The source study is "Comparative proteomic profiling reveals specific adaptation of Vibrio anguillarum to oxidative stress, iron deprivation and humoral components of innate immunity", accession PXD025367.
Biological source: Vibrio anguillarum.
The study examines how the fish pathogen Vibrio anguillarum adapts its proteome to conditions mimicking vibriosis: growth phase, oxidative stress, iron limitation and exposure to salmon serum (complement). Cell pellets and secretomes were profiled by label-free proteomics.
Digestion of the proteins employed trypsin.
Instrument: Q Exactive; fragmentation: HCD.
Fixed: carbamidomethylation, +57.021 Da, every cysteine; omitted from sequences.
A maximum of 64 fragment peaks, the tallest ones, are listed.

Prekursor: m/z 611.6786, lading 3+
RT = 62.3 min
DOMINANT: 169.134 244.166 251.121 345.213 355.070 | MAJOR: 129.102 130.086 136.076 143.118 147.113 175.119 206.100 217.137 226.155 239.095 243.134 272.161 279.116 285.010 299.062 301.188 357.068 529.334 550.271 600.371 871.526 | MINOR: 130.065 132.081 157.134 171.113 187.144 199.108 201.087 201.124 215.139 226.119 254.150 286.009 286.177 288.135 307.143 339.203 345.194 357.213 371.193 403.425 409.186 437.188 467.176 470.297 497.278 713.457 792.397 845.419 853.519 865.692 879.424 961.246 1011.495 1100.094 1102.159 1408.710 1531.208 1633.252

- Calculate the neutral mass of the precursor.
  Result 1832.014 Da; calc: (m/z − 1.00728) × 3.

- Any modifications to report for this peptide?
  No, none to report.

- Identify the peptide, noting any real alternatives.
  MFTGIIEAVGTLAAITPK
How sure: almost certain

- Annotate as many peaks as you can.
  - 244.166: y2
- 251.121: a2
- 345.213: y3
- 129.102: y1-H2O
- 600.371: y6
- 147.113: y1
- 871.526: y9
- 529.334: y5
- 272.161: int. TGI
- 226.155: y2-H2O
- 130.086: y1-NH3
- 279.116: b2
- 550.271: b5
- 713.457: y7
- 357.213: int. TLAA
- 254.150: int. TGI-H2O
- 853.519: y9-H2O
- 792.397: b7
- 845.419: b8-H2O
- 286.177: int. TLA
- 437.188: b4